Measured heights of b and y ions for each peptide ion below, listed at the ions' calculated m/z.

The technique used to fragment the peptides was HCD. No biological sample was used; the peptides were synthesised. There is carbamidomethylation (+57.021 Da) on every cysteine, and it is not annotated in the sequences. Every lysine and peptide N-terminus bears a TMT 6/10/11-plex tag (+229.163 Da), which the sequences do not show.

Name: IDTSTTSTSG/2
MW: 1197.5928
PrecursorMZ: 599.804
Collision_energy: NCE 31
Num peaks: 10
163.07 82 y2
264.12 32 y3
343.25 21 b1
458.28 15 b2
559.33 22 b3
646.36 59 b4
747.41 91 b5
848.46 100 b6
935.49 66 b7
1036.54 18 b8

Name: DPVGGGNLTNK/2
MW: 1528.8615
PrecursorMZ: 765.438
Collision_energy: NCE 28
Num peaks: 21
345.20 100 b1
376.28 10 y1
442.25 3 b2
490.32 9 y2
541.32 12 b3
591.37 10 y3
593.34 23 y10 2+
598.34 6 b4
655.36 3 b5
704.45 4 y4
712.38 2 b6
818.49 2 y5
826.43 4 b7
875.51 4 y6
932.54 4 y7
939.51 4 b8
989.56 14 y8
1040.56 3 b9
1088.63 2 y9
1154.60 2 b10
1185.68 35 y10

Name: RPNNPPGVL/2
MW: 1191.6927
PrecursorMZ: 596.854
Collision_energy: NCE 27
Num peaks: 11
356.21 2 b4 2+
385.24 1 y4
386.27 3 b1
404.73 5 b5 2+
453.26 2 b6 2+
481.77 4 b7 2+
482.30 11 y5
531.31 21 b8 2+
596.34 100 y6
711.41 7 b4
807.44 2 y8

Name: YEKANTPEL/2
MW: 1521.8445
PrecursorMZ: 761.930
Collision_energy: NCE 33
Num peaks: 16
261.14 3 y2
358.20 34 y3
393.23 8 b1
459.24 7 y4
475.79 8 b4 2+
522.28 9 b2
532.81 37 b5 2+
583.33 100 b6 2+
631.86 3 b7 2+
696.38 71 b8 2+
879.53 3 b3
950.57 3 b4
1001.58 5 y7
1064.61 9 b5
1130.63 4 y8
1165.66 15 b6

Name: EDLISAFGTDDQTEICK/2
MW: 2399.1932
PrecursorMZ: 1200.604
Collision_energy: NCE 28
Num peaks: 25
359.21 19 b1
376.28 30 y1
474.24 80 b2
536.31 52 y2
587.32 47 b3
649.39 26 y3
700.41 100 b4
778.43 12 y4
787.44 45 b5
858.48 52 b6
879.48 16 y5
1005.55 50 b7
1007.54 54 y6
1062.57 9 b8
1122.57 46 y7
1163.61 15 b9
1237.59 13 y8
1278.64 40 b10
1338.64 10 y9
1393.67 41 b11
1395.66 49 y10
1542.73 36 y11
1613.77 14 y12
1700.80 23 y13
1813.88 7 y14

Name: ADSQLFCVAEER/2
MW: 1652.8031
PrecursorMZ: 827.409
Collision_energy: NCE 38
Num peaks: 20
175.12 93 y1
301.21 33 b1
304.16 100 y2
416.23 99 b2
433.20 9 y3
503.27 20 b3
504.24 15 y4
631.32 79 b4
744.41 75 b5
763.34 16 y6
891.48 50 b6
910.41 22 y7
1023.49 28 y8
1051.51 28 b7
1150.58 10 b8
1151.55 11 y9
1221.61 12 b9
1238.58 50 y10
1350.66 8 b10
1353.61 15 y11

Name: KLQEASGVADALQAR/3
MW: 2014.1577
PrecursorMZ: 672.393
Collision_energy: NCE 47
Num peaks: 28
175.12 56 y1
246.16 11 y2
294.22 22 b1 2+
350.76 15 b2 2+
374.21 8 y3
414.79 39 b3 2+
479.31 42 b4 2+
487.30 7 y4
514.83 20 b5 2+
558.34 100 y5
586.86 43 b7 2+
587.43 8 b1
636.39 16 b8 2+
671.91 5 b9 2+
673.36 7 y6
700.51 5 b2
729.42 26 b10 2+
744.40 11 y7
828.57 3 b3
843.47 3 y8
900.49 6 y9
957.61 4 b4
987.52 6 y10
1058.56 6 y11
1115.68 2 b6
1172.70 3 b7
1187.60 3 y12
1428.74 2 y14

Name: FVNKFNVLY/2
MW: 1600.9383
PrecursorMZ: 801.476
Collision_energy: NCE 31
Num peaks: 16
295.17 2 y2
377.24 10 b1
474.31 7 b4 2+
476.31 6 b2
547.84 10 b5 2+
590.35 4 b3
604.86 71 b6 2+
654.40 100 b7 2+
710.94 93 b8 2+
947.61 2 b4
1012.60 3 y6
1094.68 1 b5
1126.65 8 y7
1208.72 3 b6
1225.71 7 y8
1307.79 1 b7

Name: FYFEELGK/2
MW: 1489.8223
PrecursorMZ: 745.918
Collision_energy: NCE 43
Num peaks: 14
376.28 26 y1
377.24 100 b1
433.30 50 y2
540.30 48 b2
546.38 34 y3
675.42 17 y4
687.37 22 b3
804.47 11 y5
816.41 33 b4
945.46 28 b5
951.53 10 y6
1058.54 4 b6
1114.60 6 y7
1115.56 4 b7

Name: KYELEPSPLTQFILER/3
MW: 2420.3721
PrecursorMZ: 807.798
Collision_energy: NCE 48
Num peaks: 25
175.12 43 y1
294.22 17 b1 2+
304.16 6 y2
339.20 1 y5 2+
375.75 14 b2 2+
417.25 9 y3
440.27 100 b3 2+
496.81 17 b4 2+
530.33 9 y4
561.33 33 b5 2+
587.43 24 b1
609.86 9 b6 2+
653.38 15 b7 2+
677.40 11 y5
750.49 9 b2
758.44 2 b9 2+
805.46 8 y6
879.53 23 b3
906.50 15 y7
992.62 6 b4
1019.59 7 y8
1116.64 12 y9
1121.66 7 b5
1203.67 4 y10
1300.73 9 y11

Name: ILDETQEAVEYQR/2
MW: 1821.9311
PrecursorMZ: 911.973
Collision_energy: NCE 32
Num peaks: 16
175.12 56 y1
343.25 100 b1
456.34 44 b2
466.24 44 y3
571.37 100 b3
595.28 11 y4
700.41 22 b4
765.39 33 y6
801.46 22 b5
929.51 11 b6
1058.56 22 b7
1123.54 11 y9
1129.59 22 b8
1252.58 33 y10
1367.61 11 y11
1480.69 11 y12

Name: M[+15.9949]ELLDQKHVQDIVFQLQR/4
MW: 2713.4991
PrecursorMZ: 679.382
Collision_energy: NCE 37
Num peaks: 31
175.12 40 y1
303.18 12 y2
346.20 4 y5 2+
377.21 2 b1
416.26 21 y3
452.27 6 y7 2+
490.61 33 b8 3+
506.25 16 b2
523.63 12 b9 3+
544.32 31 y4
566.32 15 b10 3+
604.66 68 b11 3+
619.33 18 b3
623.36 16 y13 3+
642.36 26 b12 3+
666.88 61 b7 2+
675.38 15 b13 3+
691.39 100 y5
691.88 5 y11 2+
732.42 6 b4
735.41 22 b8 2+
784.95 4 b9 2+
790.46 59 y6
847.44 13 b5
870.51 2 y12 2+
903.54 29 y7
906.49 5 b11 2+
992.05 2 y14 2+
1018.57 28 y8
1146.63 34 y9
1245.69 7 y10

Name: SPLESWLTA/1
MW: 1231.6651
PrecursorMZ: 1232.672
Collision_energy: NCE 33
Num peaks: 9
317.20 72 b1
414.26 3 b2
527.34 37 b3
656.38 100 b4
743.41 95 b5
916.48 10 y8
929.49 83 b6
1042.58 65 b7
1143.62 22 b8